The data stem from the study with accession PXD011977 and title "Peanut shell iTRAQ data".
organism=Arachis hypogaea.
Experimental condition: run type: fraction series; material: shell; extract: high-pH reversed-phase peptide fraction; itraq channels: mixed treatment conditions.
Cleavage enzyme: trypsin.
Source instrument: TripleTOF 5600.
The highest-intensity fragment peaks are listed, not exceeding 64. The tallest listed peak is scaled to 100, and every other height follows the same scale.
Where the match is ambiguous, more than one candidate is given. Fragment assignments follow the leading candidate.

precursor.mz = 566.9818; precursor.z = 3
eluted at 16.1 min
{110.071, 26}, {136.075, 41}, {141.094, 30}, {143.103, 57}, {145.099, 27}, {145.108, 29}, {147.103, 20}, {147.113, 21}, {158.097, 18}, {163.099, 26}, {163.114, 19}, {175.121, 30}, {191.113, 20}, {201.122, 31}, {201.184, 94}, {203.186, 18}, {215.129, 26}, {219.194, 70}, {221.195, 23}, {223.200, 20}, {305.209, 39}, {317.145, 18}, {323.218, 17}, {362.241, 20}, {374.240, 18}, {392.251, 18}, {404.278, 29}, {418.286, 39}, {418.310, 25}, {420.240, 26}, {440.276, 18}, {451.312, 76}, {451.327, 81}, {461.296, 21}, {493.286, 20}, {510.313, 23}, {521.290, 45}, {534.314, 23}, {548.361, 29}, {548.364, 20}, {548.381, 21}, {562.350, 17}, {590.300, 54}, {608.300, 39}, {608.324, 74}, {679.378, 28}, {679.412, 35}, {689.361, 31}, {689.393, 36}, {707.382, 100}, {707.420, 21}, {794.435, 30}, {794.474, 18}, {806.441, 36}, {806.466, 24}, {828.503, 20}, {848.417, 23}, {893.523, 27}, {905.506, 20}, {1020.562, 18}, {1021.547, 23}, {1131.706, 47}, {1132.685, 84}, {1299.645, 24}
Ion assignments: 451.312: y1 +K(+304.21), 794.474: y4 +DID, 893.523: y5 +V, 392.251: b1 +(+304.21)-S, 521.290: b2 +E, 608.324: b3 +S, 707.382: b4 +V, 806.466: b5 +V, 1020.562: b7 +VD, 590.300: b3-H2O, 689.393: b4-H2O, 493.286: a2
Potential peptides: {"(+304.21)-SESVVVDIDK(+304.21)": 0.99}
PTMs: an iTRAQ 8-plex tag on the N-terminus and an iTRAQ 8-plex tag on K10; Elemental formula: C60[13C]14H127N17[15N]2O25; Monoisotopic mass: 1697.9661 Da; Intensity explained: 24%; Measured neutral mass: 1697.924 Da; Order not shown by the fragments: I8-D9